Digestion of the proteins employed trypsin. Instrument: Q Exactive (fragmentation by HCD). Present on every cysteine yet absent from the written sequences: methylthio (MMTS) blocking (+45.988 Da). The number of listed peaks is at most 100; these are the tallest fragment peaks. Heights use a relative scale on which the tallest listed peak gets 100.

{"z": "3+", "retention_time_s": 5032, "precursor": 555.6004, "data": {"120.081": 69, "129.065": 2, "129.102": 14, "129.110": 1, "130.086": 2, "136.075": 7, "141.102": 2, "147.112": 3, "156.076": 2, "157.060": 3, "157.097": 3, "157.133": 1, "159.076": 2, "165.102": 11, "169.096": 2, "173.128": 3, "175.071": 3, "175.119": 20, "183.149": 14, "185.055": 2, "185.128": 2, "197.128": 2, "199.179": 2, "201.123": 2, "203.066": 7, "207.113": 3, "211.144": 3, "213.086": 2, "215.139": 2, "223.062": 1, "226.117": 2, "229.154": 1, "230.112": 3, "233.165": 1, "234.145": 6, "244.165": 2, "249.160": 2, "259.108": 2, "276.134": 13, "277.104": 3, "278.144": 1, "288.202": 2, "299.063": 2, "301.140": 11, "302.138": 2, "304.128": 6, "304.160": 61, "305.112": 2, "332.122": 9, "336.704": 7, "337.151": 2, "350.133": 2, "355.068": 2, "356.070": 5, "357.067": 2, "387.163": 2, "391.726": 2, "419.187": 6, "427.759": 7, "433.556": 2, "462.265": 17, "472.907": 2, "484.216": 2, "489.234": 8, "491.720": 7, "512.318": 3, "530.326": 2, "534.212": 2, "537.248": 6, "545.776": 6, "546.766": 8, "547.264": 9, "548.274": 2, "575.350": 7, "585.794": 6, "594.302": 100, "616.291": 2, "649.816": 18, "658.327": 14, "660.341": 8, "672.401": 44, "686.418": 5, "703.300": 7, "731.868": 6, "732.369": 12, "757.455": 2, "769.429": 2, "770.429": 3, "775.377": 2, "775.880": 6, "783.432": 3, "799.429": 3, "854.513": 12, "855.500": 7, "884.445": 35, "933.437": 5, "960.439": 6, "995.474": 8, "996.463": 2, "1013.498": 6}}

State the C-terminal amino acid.
It is arginine (R).

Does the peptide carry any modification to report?
Yes. Modification entry: deamidation on N1.

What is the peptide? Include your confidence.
{"N(+0.98)SFQPISSLRDDER": 0.98}

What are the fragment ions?
* 120.081 = F immonium
* 173.128 = internal-IS-CO
* 175.071 = a2+
* 175.119 = y1+
* 183.149 = internal-PI-CO
* 185.055 = b2-H2O+
* 201.123 = internal-IS
* 203.066 = b2+
* 211.144 = internal-PI
* 226.117 = internal-QP
* 276.134 = internal-FQ
* 304.160 = y2+
* 332.122 = b3-H2O+
* 337.151 = y5-NH3++
* 350.133 = b3+
* 387.163 = internal-RDD
* 419.187 = y3+
* 489.234 = y8++
* 534.212 = y4+
* 545.776 = y9++
* 585.794 = y10-NH3++
* 594.302 = y10++
* 649.816 = y11-NH3++
* 658.327 = y11++
* 731.868 = y12++
* 960.439 = y8-NH3+

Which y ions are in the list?
y1, y2, y3, y4, y8, y9, y10, y11 and y12.

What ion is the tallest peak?
Peak at m/z 594.302, assigned y10++: the last 10 residues (PISSLRDDER), charge 2+.